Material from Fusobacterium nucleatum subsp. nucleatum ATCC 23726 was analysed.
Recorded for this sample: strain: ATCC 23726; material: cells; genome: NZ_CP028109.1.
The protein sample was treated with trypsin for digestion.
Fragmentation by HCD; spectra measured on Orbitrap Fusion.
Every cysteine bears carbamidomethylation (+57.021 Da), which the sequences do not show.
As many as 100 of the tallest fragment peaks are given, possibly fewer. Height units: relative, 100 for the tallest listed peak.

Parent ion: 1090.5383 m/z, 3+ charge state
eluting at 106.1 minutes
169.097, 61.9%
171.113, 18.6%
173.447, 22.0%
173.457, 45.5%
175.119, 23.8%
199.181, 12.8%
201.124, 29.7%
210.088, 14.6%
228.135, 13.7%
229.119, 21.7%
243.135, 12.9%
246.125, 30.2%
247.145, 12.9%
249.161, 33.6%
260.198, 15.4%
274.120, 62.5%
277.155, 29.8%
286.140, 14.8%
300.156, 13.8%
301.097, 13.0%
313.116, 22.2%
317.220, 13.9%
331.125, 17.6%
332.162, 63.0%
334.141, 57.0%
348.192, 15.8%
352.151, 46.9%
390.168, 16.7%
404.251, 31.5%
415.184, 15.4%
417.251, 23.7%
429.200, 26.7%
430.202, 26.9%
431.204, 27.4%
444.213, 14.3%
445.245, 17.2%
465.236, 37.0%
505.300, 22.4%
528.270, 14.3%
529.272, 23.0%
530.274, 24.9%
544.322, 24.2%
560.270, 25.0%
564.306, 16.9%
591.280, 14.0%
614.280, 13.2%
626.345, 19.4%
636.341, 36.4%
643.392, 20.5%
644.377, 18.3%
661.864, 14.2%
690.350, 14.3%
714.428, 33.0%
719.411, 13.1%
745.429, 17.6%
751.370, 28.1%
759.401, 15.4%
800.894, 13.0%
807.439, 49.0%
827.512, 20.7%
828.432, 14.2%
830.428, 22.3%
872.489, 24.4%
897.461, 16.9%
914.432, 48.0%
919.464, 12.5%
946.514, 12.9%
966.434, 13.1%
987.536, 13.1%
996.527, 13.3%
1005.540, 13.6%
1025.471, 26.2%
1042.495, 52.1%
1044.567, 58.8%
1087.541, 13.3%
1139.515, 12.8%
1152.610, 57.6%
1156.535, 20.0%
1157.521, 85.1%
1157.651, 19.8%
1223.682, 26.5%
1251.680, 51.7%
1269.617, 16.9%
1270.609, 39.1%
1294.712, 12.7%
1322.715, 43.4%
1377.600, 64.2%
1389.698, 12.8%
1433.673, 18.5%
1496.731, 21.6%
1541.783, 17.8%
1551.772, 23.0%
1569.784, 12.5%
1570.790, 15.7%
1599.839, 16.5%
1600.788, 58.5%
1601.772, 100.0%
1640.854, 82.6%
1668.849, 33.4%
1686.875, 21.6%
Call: STYLVSRPTFVACSVPAYLNQYDMTSGLK isolated at M+1
Confidence in the match: likely, 65%
Alternative assignments: STYLVSRPTFVACSVPAYLN(deam)QYDMTSGLK [unlikely, 20%]
Deamidation and a 13C precursor both add about 1 Da.
Precursor neutral mass: 3268.593 Da (M+1 peak)
Marked peaks, taking the likeliest candidate: 260.20 -> y_2; 317.22 -> y_3; 332.16 -> int. PAY; 334.14 -> b_3-H2O; 348.19 -> int. TFV; 352.15 -> b_3; 404.25 -> y_4; 445.25 -> int. PTFV; 465.24 -> b_4; 505.30 -> y_5; 564.31 -> b_5; 626.35 -> b_11++; 636.34 -> y_6; 661.86 -> b_12++; 751.37 -> y_7; 800.89 -> y_14++; 807.44 -> b_7; 914.43 -> y_8; 987.54 -> b_9-H2O; 1005.54 -> b_9; 1025.47 -> y_9-NH3; 1042.50 -> y_9; 1139.52 -> y_10-NH3; 1152.61 -> b_10; 1156.54 -> y_10; 1223.68 -> a_11; 1251.68 -> b_11; 1269.62 -> y_11; 1270.61 -> y_11 M+1; 1322.72 -> b_12; 1541.78 -> a_14; 1551.77 -> b_14-H2O; 1569.78 -> b_14; 1570.79 -> b_14 M+1; 1600.79 -> y_14; 1640.85 -> a_15; 1668.85 -> b_15